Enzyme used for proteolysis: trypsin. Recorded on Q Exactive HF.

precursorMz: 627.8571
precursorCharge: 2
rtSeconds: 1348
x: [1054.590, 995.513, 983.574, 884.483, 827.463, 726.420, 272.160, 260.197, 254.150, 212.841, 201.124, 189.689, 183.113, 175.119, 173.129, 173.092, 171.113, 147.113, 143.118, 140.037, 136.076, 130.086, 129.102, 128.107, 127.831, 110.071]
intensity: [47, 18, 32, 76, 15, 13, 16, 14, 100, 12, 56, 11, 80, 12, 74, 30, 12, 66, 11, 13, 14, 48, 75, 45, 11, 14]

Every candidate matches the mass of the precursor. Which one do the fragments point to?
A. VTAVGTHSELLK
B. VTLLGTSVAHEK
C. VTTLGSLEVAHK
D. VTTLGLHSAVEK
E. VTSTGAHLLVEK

A
Count the b and y ions that match: 9 for A, 3 for B, 3 for C, 3 for D and 3 for E.

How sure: 99%
Peak assignments: y1 = 147.113 | y2 = 260.197 | y6 = 726.420 | y7 = 827.463 | y8 = 884.483 | y10 = 1054.590 | b2 = 201.124 | b3 = 272.160 | b10 = 995.513 | y1-H2O = 129.102 | y1-NH3 = 130.086 | b2-H2O = 183.113 | b3-H2O = 254.150 | a2 = 173.129 | internal-AV-CO = 143.118 | internal-AV = 171.113 | internal-TA = 173.092 | imm(H) = 110.071